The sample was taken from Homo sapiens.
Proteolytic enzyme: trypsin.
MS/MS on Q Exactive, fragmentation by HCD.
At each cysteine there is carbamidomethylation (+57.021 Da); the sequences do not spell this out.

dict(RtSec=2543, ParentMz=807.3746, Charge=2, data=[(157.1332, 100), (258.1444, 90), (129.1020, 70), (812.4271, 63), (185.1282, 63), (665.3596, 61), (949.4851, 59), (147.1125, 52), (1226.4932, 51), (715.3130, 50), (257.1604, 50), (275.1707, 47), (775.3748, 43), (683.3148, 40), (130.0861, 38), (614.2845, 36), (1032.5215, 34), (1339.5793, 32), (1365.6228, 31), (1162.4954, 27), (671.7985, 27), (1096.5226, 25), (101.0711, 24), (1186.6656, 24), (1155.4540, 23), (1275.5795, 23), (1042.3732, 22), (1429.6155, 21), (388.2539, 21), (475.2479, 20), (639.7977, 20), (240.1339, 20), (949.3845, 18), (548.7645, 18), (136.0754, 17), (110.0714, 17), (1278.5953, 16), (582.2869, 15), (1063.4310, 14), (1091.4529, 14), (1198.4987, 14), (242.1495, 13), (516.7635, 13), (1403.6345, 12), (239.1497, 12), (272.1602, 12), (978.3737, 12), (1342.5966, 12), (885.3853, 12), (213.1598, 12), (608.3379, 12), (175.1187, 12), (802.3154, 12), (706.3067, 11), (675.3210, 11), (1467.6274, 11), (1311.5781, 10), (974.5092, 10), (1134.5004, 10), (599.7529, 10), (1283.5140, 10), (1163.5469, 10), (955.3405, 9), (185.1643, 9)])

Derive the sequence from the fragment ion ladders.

Precursor m/z 807.3746, charge 2+, neutral mass 1612.735 Da.

y ladder (C-terminus first), start = water + proton (19.018):
y1 147.1125: +128.0947 = K
y2 275.1707: +128.0582 = Q
y3 388.2539: +113.0832 = L/I
y5 608.3379: +220.0840 = a gap that fits G + Y (order open)
y6 665.3596: +57.0217 = G
y7 812.4271: +147.0675 = F
y8 949.4851: +137.0580 = H
y9 1096.5226: +147.0375 = M(+15.99)
y11 1342.5966: +246.0740 = a gap that fits D + M (order open)
y12 1429.6155: +87.0189 = S
Whole peptide (MH+) minus the last y ion: 184.13 = a gap that fits A + L/I (order open)

The b ladder begins at 1.007 (a proton) and is read from the N-terminus:
b2 185.1282: +184.1209 = a gap that fits A + L/I (order open)
b3 272.1602: +87.0320 = S
b ion 802.3154: +530.1552 = an unread stretch
b ion 949.3845: +147.0691 = F
b ion 1063.4310: +114.0465 = a mass that would fit N, or G + G
b ion 1226.4932: +163.0622 = Y
b ion 1339.5793: +113.0861 = L/I
b ion 1467.6274: +128.0481 = Q
End of the b ladder to MH+ - H2O: 128.10 = K

Joining the ladders at b 1063.4310 and y 608.3379: 57.02 = G

From these steps alone: (184.1209 Da)S(246.0740 Da)M(+15.99)HFGGYLQK. L stands for leucine or isoleucine, which have the same mass.

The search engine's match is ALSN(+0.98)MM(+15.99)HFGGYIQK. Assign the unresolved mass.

184.1209 Da is AL, whose residues add up to 184.121.
246.0740 Da is N(+0.98)M, whose residues add up to 246.067.
Whole peptide: calculated 1612.738 Da, measured 1612.735.

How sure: very high
Fragment assignments:
Q immonium	101.0711
H immonium	110.0714
y1-H2O	129.1020
y1-NH3	130.0861
Y immonium	136.0754
y1	147.1125
a2	157.1332
b2	185.1282
int(IQ)	242.1495
y2-H2O	257.1604
y2-NH3	258.1444
b3	272.1602
y2	275.1707
y3	388.2539
y8++	475.2479
y9-CH4SO++	516.7635
y9++	548.7645
y10-CH4SO++	582.2869
y5	608.3379
y10++	614.2845
y11-CH4SO++	639.7977
y6	665.3596
y11++	671.7985
y12-CH4SO++	683.3148
y12-H2O++	706.3067
y12++	715.3130
precursor-CH4SO++	775.3748
b7	802.3154
y7	812.4271
b8-CH4SO	885.3853
b8	949.3845
y8	949.4851
y9-CH4SO	1032.5215
b10	1063.4310
y9	1096.5226
b11-CH4SO	1162.4954
a11	1198.4987
b11	1226.4932
b12-CH4SO	1275.5795
y11-CH4SO	1278.5953
a12	1311.5781
b12	1339.5793
y11	1342.5966
y12-CH4SO	1365.6228
b13-CH4SO	1403.6345
y12	1429.6155
b13	1467.6274